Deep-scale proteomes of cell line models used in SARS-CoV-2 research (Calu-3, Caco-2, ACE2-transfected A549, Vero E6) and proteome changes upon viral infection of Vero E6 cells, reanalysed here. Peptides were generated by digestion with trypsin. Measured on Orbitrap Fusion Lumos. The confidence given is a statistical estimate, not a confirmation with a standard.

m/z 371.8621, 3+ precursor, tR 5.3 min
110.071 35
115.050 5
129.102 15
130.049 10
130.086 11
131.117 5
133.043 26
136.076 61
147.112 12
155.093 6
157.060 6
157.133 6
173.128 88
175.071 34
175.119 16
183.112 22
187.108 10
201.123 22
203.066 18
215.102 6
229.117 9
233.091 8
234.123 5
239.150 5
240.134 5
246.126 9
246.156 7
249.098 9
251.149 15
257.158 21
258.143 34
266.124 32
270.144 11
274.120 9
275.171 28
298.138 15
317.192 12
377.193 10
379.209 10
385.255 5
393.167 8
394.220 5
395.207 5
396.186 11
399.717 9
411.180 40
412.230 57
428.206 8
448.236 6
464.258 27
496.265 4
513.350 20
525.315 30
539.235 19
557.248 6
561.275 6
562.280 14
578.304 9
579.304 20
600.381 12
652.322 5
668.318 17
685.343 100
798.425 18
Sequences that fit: {"LDSLC(+57.02)LHQK": "99%"}
Modified residues: carbamidomethylation on C5
Molecular formula: C47H80N14O15S
Theoretical neutral mass: 1112.5648 Da
Intensity explained: 48%
Cleavages seen: 7 of 8
Precursor neutral mass: 1112.564 Da
Explained peaks: 110.071 [immonium H], 129.102 [y1-H2O], 130.086 [y1-NH3], 133.043 [immonium C(cam)], 147.112 [y1], 201.123 [a2], 229.117 [b2], 257.158 [y2-H2O], 258.143 [y2-NH3], 275.171 [y2], 298.138 [b3-H2O], 379.209 [internal-LHQ], 394.220 [y3-H2O], 395.207 [y3-NH3], 399.717 [y6++], 411.180 [internal-C(+57.02)LH], 412.230 [y3], 525.315 [y4], 539.235 [internal-C(+57.02)LHQ], 668.318 [y5-NH3], 685.343 [y5], 798.425 [y6]